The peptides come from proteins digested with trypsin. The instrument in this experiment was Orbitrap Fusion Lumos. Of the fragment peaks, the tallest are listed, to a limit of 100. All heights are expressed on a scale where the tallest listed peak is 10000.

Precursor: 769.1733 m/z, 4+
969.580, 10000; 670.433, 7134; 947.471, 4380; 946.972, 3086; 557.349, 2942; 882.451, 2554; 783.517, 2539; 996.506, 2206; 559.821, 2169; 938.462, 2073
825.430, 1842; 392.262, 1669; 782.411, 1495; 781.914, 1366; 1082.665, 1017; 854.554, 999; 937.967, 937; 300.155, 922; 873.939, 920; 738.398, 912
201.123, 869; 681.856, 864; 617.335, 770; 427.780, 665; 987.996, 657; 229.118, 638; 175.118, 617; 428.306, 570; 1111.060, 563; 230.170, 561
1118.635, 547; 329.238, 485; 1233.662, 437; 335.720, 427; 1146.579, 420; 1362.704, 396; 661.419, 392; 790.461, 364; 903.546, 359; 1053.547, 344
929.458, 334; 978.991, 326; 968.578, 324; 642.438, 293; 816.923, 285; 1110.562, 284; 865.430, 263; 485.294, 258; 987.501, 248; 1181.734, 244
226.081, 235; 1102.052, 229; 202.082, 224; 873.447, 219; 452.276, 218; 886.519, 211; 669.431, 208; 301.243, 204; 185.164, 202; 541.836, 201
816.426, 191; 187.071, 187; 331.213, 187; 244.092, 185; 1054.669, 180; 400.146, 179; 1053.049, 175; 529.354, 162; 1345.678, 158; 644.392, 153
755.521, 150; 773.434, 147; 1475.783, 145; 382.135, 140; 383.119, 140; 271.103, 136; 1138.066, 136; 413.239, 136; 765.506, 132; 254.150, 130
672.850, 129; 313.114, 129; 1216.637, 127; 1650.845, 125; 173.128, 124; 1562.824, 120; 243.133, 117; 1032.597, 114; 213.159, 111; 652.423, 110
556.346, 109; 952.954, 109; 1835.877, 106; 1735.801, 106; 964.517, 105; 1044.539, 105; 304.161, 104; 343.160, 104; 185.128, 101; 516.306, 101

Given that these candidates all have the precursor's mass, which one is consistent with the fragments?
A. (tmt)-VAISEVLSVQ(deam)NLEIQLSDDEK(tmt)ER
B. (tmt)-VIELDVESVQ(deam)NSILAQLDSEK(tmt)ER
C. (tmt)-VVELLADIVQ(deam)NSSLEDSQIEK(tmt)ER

C. Series b and y, matched ions: 8 for A, 8 for B and 33 for C.

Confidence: strong, 90%
Alternatives: (tmt)-VVELLADIVQN(deam)SSLEDSQIEK(tmt)ER | very weak, 10%
Explained peaks, taking the likeliest candidate: 173.128 int(SL-CO), 175.118 y1, 185.128 int(LA), 185.164 int(IV-CO), 187.071 int(AD), 201.123 int(SL), 202.082 int(NS), 213.159 int(IV), 229.118 int(VE), 230.170 tag ion, 243.133 int(EL), 244.092 int(Q(deam)N), 300.155 int(LAD), 301.243 a1, 304.161 y2, 329.238 b1, 331.213 y3²⁺, 343.160 int(VQ(deam)N), 413.239 int(LLAD), 428.306 b2, 452.276 y5²⁺, 516.306 y6²⁺, 529.354 a3, 557.349 b3, 559.821 y7²⁺, 617.335 y8²⁺, 642.438 a4, 644.392 y3-NH3, 652.423 b4-H2O, 661.419 y3, 670.433 b4, 672.850 y9-H2O²⁺, 681.856 y9²⁺, 738.398 y10²⁺, 755.521 a5, 765.506 b5-H2O, 773.434 y4-NH3, 781.914 y11²⁺, 782.411 y11²⁺ iso1, 783.517 b5, 790.461 y4, 816.426 y12-H2O²⁺, 816.923 y12-NH3²⁺, 825.430 y12²⁺, 854.554 b6, 873.447 y13-H2O²⁺, 873.939 y13-NH3²⁺, 882.451 y13²⁺, 886.519 y5-NH3, 903.546 y5, 937.967 y14-H2O²⁺, 938.462 y14-NH3²⁺, 946.972 y14²⁺, 947.471 y14²⁺ iso1, 969.580 b7, 987.501 y15-H2O²⁺, 987.996 y15-NH3²⁺, 996.506 y15²⁺, 1044.539 y16-NH3²⁺, 1053.049 y16²⁺, 1053.547 y16²⁺ iso1, 1054.669 a8, 1082.665 b8, 1102.052 y17-NH3²⁺, 1110.562 y17²⁺, 1111.060 y17²⁺ iso1, 1118.635 y7, 1181.734 b9, 1216.637 y8-NH3, 1233.662 y8, 1345.678 y9-NH3, 1362.704 y9, 1475.783 y10, 1562.824 y11